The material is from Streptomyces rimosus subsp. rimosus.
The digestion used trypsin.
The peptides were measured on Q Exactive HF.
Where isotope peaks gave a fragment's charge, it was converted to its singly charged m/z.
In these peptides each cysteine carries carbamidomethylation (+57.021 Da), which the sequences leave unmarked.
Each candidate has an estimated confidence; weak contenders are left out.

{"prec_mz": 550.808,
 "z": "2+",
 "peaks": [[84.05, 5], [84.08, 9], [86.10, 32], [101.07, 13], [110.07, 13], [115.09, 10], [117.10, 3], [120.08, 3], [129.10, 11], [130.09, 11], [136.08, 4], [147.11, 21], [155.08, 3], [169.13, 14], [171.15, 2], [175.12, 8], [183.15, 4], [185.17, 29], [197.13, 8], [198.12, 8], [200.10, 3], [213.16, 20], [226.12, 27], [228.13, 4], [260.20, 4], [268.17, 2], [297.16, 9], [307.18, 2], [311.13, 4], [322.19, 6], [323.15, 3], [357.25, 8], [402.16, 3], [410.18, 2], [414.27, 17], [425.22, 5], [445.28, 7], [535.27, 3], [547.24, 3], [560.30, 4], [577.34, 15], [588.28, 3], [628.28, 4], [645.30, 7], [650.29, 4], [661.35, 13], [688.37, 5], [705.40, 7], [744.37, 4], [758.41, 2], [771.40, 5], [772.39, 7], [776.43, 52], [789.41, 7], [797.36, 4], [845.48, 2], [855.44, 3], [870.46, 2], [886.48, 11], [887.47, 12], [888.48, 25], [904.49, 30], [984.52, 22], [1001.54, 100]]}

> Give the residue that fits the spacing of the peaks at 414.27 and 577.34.
They sit 163.07 apart, and that matches tyrosine (Y) (residue mass 163.06).

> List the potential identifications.
VPQAQYGPIK
Reliability: secure, 99%

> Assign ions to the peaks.
84.05: imm. Q-NH3
84.08: imm. K-NH3
86.10: imm. L/I
101.07: imm. Q
129.10: y1-H2O+
130.09: y1-NH3+
136.08: imm. Y
147.11: y1+
155.08: int GP
169.13: a2+
197.13: b2+
198.12: int PQ-CO
200.10: int QA
226.12: int PQ
260.20: y2+
268.17: int GPI
297.16: int PQA
307.18: b3-H2O+
357.25: y3+
414.27: y4+
425.22: int PQAQ
577.34: y5+
588.28: int PQAQY
645.30: int PQAQYG
688.37: y6-NH3+
705.40: y6+
744.37: b7+
776.43: y7+
887.47: y8-NH3+
904.49: y8+
984.52: y9-NH3+
1001.54: y9+

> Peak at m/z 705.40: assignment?
At m/z 705.40: y6+, corresponding to the last 6 residues (QYGPIK), charge 1+.